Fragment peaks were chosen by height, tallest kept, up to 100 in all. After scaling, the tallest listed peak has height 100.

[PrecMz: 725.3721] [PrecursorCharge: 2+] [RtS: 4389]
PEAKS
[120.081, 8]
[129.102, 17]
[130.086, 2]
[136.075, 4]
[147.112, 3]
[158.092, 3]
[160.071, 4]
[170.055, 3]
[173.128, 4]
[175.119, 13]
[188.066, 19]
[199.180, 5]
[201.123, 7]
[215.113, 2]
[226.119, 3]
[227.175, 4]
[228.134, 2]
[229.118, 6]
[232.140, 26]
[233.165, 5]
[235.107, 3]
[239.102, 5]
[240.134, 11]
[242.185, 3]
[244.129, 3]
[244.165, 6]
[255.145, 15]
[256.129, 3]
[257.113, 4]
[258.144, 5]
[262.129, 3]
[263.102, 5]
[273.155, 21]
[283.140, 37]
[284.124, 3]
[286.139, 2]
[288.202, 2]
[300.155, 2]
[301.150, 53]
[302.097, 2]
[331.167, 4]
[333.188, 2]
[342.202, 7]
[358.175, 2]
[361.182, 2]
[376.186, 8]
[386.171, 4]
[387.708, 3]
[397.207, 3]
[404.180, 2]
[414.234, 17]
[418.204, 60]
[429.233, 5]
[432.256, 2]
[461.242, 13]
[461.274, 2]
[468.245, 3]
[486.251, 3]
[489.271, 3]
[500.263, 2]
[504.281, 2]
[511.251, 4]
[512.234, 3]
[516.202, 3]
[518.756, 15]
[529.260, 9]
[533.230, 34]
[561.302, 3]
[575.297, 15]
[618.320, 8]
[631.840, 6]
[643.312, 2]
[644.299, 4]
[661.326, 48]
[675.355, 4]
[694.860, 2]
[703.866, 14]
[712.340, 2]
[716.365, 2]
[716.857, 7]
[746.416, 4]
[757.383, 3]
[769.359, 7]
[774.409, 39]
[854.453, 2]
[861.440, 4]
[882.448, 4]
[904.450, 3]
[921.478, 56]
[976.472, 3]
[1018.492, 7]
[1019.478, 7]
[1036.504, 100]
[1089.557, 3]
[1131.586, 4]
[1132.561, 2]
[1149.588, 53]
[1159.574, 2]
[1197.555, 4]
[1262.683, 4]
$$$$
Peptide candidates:
- (carb)-GSLLDFLKDGEGR (prob. 99%)
PTMs: carbamylation on the N-terminus
Molecular formula: C62H100N18O22
Calculated monoisotopic mass: 1448.7260 Da
Precursor mass error: +2.5 ppm
Share of listed intensity explained: 81%
Bonds covered: 12 of 12
Taxon: Homo sapiens
Precursor neutral mass: 1448.730 Da
Annotated peaks: immonium F at 120.08, y1-NH3 at 158.09, a2 at 160.07, b2-H2O at 170.06, int(SL-CO) at 173.13, y1 at 175.12, b2 at 188.07, int(LL-CO) at 199.18, int(SL) at 201.12, y2-NH3 at 215.11, int(LL) at 227.18, int(LD) at 229.12, y2 at 232.14, int(DF-CO) at 235.11, int(LK) at 242.19, int(KD) at 244.13, int(DF) at 263.10, a3 at 273.16, b3-H2O at 283.14, b3 at 301.15, int(DGE) at 302.10, y6++ at 331.17, int(LLD) at 342.20, y3 at 361.18, int(LDF) at 376.19, y7++ at 387.71, b4 at 414.23, y4 at 418.20, int(SLLD) at 429.23, y8++ at 461.24, int(LLDF) at 489.27, int(DFLK) at 504.28, b5-H2O at 511.25, y5-NH3 at 516.20, y9++ at 518.76, b5 at 529.26, y5 at 533.23, y10++ at 575.30, y11++ at 631.84, y6-H2O at 643.31, y6-NH3 at 644.30, y6 at 661.33, y12++ at 675.36, precursor-H2O++ at 716.37, precursor-NH3++ at 716.86, y7-NH3 at 757.38, y7 at 774.41, y8-NH3 at 904.45, y8 at 921.48, y9-H2O at 1018.49, y9-NH3 at 1019.48, y9 at 1036.50, b10 at 1089.56, y10-H2O at 1131.59, y10-NH3 at 1132.56, y10 at 1149.59, y11 at 1262.68

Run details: The sample was taken from Homo sapiens. For digestion, trypsin was used. Fragmentation technique: HCD.